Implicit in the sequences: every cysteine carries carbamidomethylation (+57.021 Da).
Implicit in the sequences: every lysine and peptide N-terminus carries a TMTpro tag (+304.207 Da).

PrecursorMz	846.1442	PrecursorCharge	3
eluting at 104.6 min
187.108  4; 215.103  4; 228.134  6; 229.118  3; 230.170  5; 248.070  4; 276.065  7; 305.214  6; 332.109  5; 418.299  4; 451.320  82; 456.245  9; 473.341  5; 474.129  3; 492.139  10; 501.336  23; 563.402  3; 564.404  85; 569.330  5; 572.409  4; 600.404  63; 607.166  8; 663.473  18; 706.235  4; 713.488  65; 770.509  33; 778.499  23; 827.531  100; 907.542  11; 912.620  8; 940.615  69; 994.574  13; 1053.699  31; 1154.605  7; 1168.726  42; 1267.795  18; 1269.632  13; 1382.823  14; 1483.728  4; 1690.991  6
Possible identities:
1. PVVIGGLLDVDCSEDVIK | 99%
Modified residues: only the fixed ones | Elemental formula: C100[13C]14H192N22[15N]4O35S | Mass error: -0.3 ppm | Explained intensity: 94% | Backbone bonds with an ion: 16 of 17 | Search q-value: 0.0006 | Taxon: Rattus norvegicus | Measured neutral mass: 2535.411 Da
Annotated peaks:
ion	m/z
b6	827.531
y2	564.404
y1	451.320
b7	940.615
b4	713.488
b3	600.404
b9	1168.726
b5	770.509
b8	1053.699
y4	778.499
b2	501.336
y3	663.473
b10	1267.795
b11	1382.823
y8	1269.632
y6	994.574
y5	907.542
DCSE internal	492.139
a7	912.620
DC internal	276.065
y7	1154.605
IGG internal	228.134
intact tag	305.214
SED internal	332.109
a2	473.341
a3	572.409
DV-CO internal	187.108
y10	1483.728
CS internal	248.070
DV internal	215.103
LD internal	229.118

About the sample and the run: Organism of origin: Rattus norvegicus. Experimental condition: material: hippocampus; time: young adult (8 weeks old at start); tmt mix: ethanol gavage and water gavage rats; fraction: 4. For digestion, trypsin was used. Instrument = Q Exactive HF.